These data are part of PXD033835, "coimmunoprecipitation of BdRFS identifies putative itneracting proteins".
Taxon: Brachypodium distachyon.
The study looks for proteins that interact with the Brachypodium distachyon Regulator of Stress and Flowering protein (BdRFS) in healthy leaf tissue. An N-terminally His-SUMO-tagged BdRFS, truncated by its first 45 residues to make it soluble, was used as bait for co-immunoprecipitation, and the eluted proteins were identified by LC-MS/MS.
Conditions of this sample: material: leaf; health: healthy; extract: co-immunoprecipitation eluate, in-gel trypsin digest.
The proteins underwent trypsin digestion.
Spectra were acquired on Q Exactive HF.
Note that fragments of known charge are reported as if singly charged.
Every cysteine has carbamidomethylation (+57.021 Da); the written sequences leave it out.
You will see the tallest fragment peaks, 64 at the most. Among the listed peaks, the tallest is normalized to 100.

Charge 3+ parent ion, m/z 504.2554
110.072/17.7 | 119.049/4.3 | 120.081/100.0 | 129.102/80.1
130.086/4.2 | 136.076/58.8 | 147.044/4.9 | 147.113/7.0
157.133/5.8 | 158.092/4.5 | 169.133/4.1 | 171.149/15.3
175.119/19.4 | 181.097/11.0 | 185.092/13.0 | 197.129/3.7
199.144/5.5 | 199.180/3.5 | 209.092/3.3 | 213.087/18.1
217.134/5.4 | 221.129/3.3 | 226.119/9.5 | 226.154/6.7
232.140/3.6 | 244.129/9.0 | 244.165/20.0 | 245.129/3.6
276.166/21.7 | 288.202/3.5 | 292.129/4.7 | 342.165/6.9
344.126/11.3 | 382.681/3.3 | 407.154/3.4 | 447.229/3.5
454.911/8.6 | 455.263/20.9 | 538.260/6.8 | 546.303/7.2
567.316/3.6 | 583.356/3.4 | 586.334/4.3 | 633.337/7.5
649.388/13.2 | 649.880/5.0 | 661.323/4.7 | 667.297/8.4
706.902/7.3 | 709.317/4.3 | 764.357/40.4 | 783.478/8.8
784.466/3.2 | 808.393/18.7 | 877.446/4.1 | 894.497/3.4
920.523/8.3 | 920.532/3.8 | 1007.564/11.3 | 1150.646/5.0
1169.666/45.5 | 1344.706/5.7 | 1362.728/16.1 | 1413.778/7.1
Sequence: YQDVKIPEAYER - almost certain, 99%
Molecular formula: C68H103N17O22; Error: -1.3 ppm; Matched intensity: 19%; Cleavages seen: 7 of 11; Protein match: Glucose-6-phosphate 1-dehydrogenase (LOC100835037, I1IB97); Organism: Brachypodium distachyon; Observed mass: 1509.744 Da; Order taken from the database: Y1-Q2, V4-K5, A9-E11
Labelled peaks:
imm(Y) 136.076
y1-NH3+ 158.092
y1+ 175.119
b2+ 292.129
y6++ 382.681
b3+ 407.154
y4+ 538.260
y5+ 667.297
y6+ 764.357
y7+ 877.446